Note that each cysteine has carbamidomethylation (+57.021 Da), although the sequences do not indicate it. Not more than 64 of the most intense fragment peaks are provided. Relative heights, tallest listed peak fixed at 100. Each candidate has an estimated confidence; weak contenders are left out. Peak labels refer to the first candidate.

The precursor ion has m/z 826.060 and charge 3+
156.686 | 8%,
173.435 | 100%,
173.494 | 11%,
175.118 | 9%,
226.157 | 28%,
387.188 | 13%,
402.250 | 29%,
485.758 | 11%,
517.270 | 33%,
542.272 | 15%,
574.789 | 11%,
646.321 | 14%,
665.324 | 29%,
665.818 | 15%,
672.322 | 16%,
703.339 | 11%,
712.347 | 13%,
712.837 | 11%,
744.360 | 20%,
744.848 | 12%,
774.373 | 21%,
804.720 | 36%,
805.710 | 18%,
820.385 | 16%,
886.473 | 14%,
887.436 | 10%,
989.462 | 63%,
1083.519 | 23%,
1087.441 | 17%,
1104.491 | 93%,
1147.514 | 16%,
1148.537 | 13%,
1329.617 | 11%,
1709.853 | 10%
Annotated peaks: 175.12 -> y1 +R, 402.25 -> y3 +QV, 517.27 -> y4 +D, 703.34 -> y6 +AD, 774.37 -> y7 +A, 989.46 -> y9 +SQ, 1104.49 -> y10 +D, 1329.62 -> y12 +PK, 665.32 -> y12++, 672.32 -> b5, 387.19 -> b6++ +T, 1147.51 -> b9 +LM[Oxidation]N, 744.36 -> b12++ +PKD, 887.44 -> b15++ +SQA, 820.39 -> parent-NH3+++
Sequences that fit:
* TRNYHTLM[Oxidation]NPKDSQAADDQVR (0.99)
PTMs: oxidation on M8
Molecular formula: C101H162N34O37S
Theoretical neutral mass: 2475.1561 Da
Cleavages seen: 10 of 20
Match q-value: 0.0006
From protein: Major outer membrane protein (HMPREF0397_1003, D5RCR8)
Organism: Fusobacterium nucleatum
Neutral mass: 2475.158 Da

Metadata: Sample from Fusobacterium nucleatum subsp. nucleatum ATCC 23726. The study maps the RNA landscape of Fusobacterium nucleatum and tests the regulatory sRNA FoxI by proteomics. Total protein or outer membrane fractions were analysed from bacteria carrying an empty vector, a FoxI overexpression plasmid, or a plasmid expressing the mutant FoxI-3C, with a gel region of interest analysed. The digesting enzyme was trypsin. Peptides were fragmented with HCD and the spectra were recorded on Orbitrap Fusion.